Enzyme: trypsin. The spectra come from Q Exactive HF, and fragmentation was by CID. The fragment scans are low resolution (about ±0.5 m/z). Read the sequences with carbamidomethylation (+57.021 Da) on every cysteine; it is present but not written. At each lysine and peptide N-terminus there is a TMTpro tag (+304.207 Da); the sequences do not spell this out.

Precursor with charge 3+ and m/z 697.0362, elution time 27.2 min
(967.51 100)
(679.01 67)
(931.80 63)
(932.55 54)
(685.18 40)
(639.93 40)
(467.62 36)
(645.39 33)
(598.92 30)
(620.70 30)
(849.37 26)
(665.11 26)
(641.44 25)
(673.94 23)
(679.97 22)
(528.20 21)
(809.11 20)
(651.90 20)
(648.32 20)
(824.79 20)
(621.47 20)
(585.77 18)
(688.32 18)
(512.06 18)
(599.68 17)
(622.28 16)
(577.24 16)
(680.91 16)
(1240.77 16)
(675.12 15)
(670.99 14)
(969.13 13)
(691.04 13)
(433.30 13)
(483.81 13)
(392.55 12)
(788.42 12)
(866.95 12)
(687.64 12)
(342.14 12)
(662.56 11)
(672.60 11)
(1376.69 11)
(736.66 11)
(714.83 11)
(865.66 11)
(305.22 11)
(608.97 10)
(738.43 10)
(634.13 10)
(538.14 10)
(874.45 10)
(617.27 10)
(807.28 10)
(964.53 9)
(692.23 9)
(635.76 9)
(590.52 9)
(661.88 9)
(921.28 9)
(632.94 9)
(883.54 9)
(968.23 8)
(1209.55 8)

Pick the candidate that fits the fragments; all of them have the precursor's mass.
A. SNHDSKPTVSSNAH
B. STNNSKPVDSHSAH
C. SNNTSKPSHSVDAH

C, namely SNNTSKPSHSVDAH.

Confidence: 99%
Ion assignments:
- 967.51: b13++
- 931.80: b12++
- 685.18: y10++
- 645.39: b13+++
- 620.70: b6++
- 849.37: y8+ or y13++
- 665.11: y6+
- 641.44: y9++
- 528.20: y5+
- 824.79: b10++
- 1240.77: b6+
- 691.04: p-H2O+++
- 342.14: y3+
- 865.66: b11-H2O++
- 874.45: b11++